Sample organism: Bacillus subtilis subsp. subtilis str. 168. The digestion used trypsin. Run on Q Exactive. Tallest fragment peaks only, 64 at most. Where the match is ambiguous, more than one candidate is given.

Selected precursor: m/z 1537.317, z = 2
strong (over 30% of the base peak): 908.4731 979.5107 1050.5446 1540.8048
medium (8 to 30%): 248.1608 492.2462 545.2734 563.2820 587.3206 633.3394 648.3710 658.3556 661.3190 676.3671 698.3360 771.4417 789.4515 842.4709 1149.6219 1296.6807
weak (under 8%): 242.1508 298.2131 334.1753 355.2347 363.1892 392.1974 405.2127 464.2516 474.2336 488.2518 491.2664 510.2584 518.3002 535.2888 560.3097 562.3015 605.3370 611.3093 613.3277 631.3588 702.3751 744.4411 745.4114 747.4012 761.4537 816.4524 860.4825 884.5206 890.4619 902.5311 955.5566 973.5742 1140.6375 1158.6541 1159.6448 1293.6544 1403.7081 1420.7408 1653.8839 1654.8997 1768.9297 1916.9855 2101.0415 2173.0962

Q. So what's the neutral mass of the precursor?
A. Computed: 3072.619 Da. Method: (m/z − 1.00728) × 2.

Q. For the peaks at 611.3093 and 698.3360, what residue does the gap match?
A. Spacing 87.0267 -> serine (S), residue mass 87.0320.

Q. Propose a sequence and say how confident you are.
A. IGTYGLAILANAFDIPFFVAAPLSTFDTK
Estimated probability: 0.98

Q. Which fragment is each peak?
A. {"248.1608": "y2", "363.1892": "y3", "510.2584": "y4", "611.3093": "y5", "698.3360": "y6", "908.4731": "y8", "979.5107": "y9", "1050.5446": "y10", "1149.6219": "y11", "1296.6807": "y12", "1540.8048": "y14", "1653.8839": "y15", "1768.9297": "y16", "2101.0415": "y19", "492.2462": "b5", "605.3370": "b6", "676.3671": "b7", "789.4515": "b8", "902.5311": "b9", "973.5742": "b10", "1158.6541": "b12", "1420.7408": "b14", "890.4619": "y8-18", "474.2336": "b5-18", "587.3206": "b6-18", "658.3556": "b7-18", "771.4417": "b8-18", "884.5206": "b9-18", "955.5566": "b10-18", "1140.6375": "b12-18", "1403.7081": "b14-17", "464.2516": "a5", "648.3710": "a7", "761.4537": "a8", "242.1508": "internal-GLA", "298.2131": "internal-LAI", "334.1753": "internal-YGL", "355.2347": "internal-GLAI", "392.1974": "internal-PFF", "405.2127": "internal-YGLA", "491.2664": "internal-PFFV", "562.3015": "internal-PFFVA", "633.3394": "internal-PFFVAA", "661.3190": "internal-PLSTFD"}

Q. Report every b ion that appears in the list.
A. b5, b6, b7, b8, b9, b10, b12 and b14.

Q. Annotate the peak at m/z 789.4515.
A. m/z 789.4515 corresponds to b8, i.e. the first 8 residues (IGTYGLAI), charge 1+.